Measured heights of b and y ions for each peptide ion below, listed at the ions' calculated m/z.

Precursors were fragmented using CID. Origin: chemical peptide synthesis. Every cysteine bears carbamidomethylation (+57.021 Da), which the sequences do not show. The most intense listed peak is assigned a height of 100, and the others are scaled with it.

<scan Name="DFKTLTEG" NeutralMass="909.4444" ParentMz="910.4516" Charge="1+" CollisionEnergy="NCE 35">
<mz_array>835.4196 795.4247 706.3770 605.3293 648.3563 492.2453 391.1976 520.2613 306.1296 419.2137 263.1026</mz_array>
<intensity_array>100 58 34 28 11 10 5 4 1 1 1</intensity_array>
<ann>"b7" "y7" "b6" "b5" "y6" "b4" "b3" "y5" "y3" "y4" "b2"</ann>
</scan>

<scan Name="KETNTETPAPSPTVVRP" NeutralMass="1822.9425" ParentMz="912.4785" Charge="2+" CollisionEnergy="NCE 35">
<mz_array>1020.5837 854.9468 852.4938 1121.6313 804.3734 848.4310 668.4090 972.4633 1250.6740 703.3257 727.3621 371.2401 1156.5481 923.5309 755.4410 1351.7216 1566.8123 470.3085 627.3041 571.3562 1552.7853 359.1925 676.3644 1465.7645 574.2831 535.2617 733.3859 1453.7169 272.1717 1354.6486 1695.8549 473.2354 561.3193 462.2691 1069.5160 451.2167 901.4261 258.1448 1253.6008</mz_array>
<intensity_array>100 41 37 35 23 18 17 12 12 10 7 6 6 5 5 5 5 4 4 3 3 3 2 2 2 2 2 2 2 1 1 1 1 1 1 1 1 1 1</intensity_array>
<ann>"y10" "b16++" "y8" "y11" "b7" "y16++" "y6" "b9" "y12" "b6" "b14++" "y3" "b11" "y9" "y7" "y13" "y15" "y4" "b12++" "y5" "b15" "b3" "y13++" "y14" "b5" "b10++" "y14++" "b14" "y2" "b13" "y16" "b4" "y11++" "y9++" "b10" "b8++" "b8" "b2" "b12"</ann>
</scan>

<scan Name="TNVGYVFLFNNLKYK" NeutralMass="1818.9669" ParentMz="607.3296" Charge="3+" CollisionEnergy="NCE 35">
<mz_array>753.4112 643.3688 216.0979 724.9005 859.9669 593.8346 315.1663 520.3004 463.7584 310.1761 779.4410 926.5094 755.9062 634.3195 781.3879 837.4379 551.3552 665.3981 372.1878 390.2242 1039.5935 1186.6619 438.2711 894.4720 1041.5404 333.2027 1382.7103 276.1812 1155.5834 1269.6262 1510.8053 1285.7303 1505.8151</mz_array>
<intensity_array>100 28 12 12 8 7 5 2 1 1 1 1 1 1 1 1 1 1 1 1 1 1 1 1 1 1 1 1 1 1 1 1 1</intensity_array>
<ann>"y12++" "y10++" "b2" "y11++" "y14++" "y9++" "b3" "y8++" "y7++" "y2" "y6" "y7" "b13++" "b6" "b7" "b14++" "y4" "y5" "b4" "y6++" "y8" "y9" "y3" "b8" "b9" "y5++" "b12" "y4++" "b10" "b11" "b13" "y10" "y12"</ann>
</scan>

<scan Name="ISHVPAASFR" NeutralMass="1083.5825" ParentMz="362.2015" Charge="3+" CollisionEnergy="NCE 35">
<mz_array>324.6768 409.2194 480.2565 303.1739 437.2507 322.1874 240.6319 338.6925 205.1133 605.3406 338.1823 551.2936 648.3464 175.1190 267.6554 201.1234 676.3777 382.2085 374.2110 219.1290 442.7405 534.3035 276.1505 747.4148 161.5973 763.4097</mz_array>
<intensity_array>100 81 68 30 25 25 24 23 16 16 15 11 10 8 7 7 6 6 5 5 4 3 1 1 1 1</intensity_array>
<ann>"y6++" "y3" "y4" "b6++" "b4" "y2" "y4++" "b7++" "y3++" "b6" "b3" "y5" "y6" "y1" "b5++" "b2" "b7" "b8++" "y7++" "b4++" "y8++" "b5" "y5++" "y7" "y2++" "b8"</ann>
</scan>

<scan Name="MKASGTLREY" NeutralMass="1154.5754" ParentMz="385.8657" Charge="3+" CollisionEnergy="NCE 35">
<mz_array>512.7747 467.2249 487.7580 580.3090 182.0812 290.6581 331.1798 576.2810 341.1819 423.2367 288.6441 448.7273 260.1427 345.1862 475.2333 311.1237 418.2119 413.2087 681.3566 238.1203 166.0936 738.3781 209.6096 234.1161 825.4101 896.4472 689.3651 845.4662</mz_array>
<intensity_array>100 55 46 40 22 21 13 12 11 11 11 9 8 7 7 3 3 2 1 1 1 1 1 1 1 1 1 1</intensity_array>
<ann>"y9++" "y3" "b9++" "y4" "y1" "y4++" "b3" "b6" "y5++" "b8++" "b6++" "y8++" "b2" "b7++" "b5" "y2" "b4" "y7++" "y5" "b5++" "b3++" "y6" "b4++" "y3++" "y7" "y8" "b7" "b8"</ann>
</scan>

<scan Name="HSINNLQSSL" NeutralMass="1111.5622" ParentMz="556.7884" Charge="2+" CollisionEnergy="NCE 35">
<mz_array>807.4108 679.3522 306.1660 894.4428 434.2245 404.2090 491.2411 219.1339 447.7250 566.2681 340.1797 981.4749 452.2252 661.3515 775.3945 338.1823 225.0982 283.6377 888.4785 975.5106</mz_array>
<intensity_array>100 49 37 35 35 25 22 18 14 13 11 9 7 5 4 3 1 1 1 1</intensity_array>
<ann>"b7" "b6" "y3" "b8" "y4" "b7++" "b9++" "y2" "b8++" "b5" "b6++" "b9" "b4" "y6" "y7" "b3" "b2" "b5++" "y8" "y9"</ann>
</scan>

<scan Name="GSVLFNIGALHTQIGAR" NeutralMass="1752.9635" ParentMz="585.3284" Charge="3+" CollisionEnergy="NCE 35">
<mz_array>699.3860 755.9281 512.2883 625.8518 504.2816 568.8304 357.2133 483.7776 731.4086 805.4623 244.1292 391.7170 555.3087 448.2591 788.4301 618.3246 645.3679 416.2616 669.8619 972.5513 726.4039 303.1775 605.8326 544.3202 859.4672 790.4332 323.1876 782.4268 1023.5694 895.5108 246.1561 848.9783 175.1190 1109.6102 966.5479 1210.6578 1136.6534</mz_array>
<intensity_array>100 68 49 47 21 15 13 13 9 8 7 6 3 3 2 2 2 1 1 1 1 1 1 1 1 1 1 1 1 1 1 1 1 1 1 1 1</intensity_array>
<ann>"y13++" "y14++" "y10++" "y12++" "b5" "y11++" "b4" "y9++" "b7" "y15++" "b3" "y7++" "b11++" "y8++" "b8" "b6" "y6" "y4" "b13++" "b10" "b14++" "y3" "b12++" "y5" "b9" "b16++" "y6++" "y7" "y10" "y8" "y2" "y16++" "y1" "b11" "y9" "b12" "y11"</ann>
</scan>